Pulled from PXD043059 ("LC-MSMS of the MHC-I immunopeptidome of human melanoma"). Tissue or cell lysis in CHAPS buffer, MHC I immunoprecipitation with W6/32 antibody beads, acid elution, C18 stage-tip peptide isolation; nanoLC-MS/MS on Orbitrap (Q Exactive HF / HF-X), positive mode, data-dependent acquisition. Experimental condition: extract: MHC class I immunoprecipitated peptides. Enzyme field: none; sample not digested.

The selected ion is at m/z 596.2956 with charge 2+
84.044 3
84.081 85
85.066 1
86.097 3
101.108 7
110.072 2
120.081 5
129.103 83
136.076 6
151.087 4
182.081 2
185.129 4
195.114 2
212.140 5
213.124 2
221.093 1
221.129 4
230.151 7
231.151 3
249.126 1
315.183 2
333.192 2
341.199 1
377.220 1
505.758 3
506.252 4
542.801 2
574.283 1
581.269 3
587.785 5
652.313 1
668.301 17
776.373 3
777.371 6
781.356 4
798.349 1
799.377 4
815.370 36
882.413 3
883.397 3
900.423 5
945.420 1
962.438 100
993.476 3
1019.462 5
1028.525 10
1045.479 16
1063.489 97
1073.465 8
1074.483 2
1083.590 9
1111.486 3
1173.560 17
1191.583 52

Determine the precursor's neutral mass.
1190.577 Da, which is the difference m/z − 1.00728 multiplied by 2.

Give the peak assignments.
182.081 [y1 +Y] | 581.269 [y4 +REN] | 668.301 [y5 +S] | 815.370 [y6 +F] | 962.438 [y7 +F] | 1063.489 [y8 +T] | 230.151 [b2 +KT] | 377.220 [b3 +F] | 505.758 [b8^2+] | 798.349 [y6-NH3] | 945.420 [y7-NH3] | 1045.479 [y8-H2O] | 212.140 [b2-H2O] | 213.124 [b2-NH3] | 993.476 [b8-NH3] | 101.108 [a1] | 587.785 [prec-NH3^2+] | 1191.583 [prec] | 221.129 [internal-TF-CO] | 249.126 [internal-TF] | 84.044 [imm E-H2O] | 84.081 [imm K-NH3] | 120.081 [imm F] | 136.076 [imm Y]

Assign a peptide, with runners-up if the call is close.
KTFFSRENY
Match confidence: firm, 99%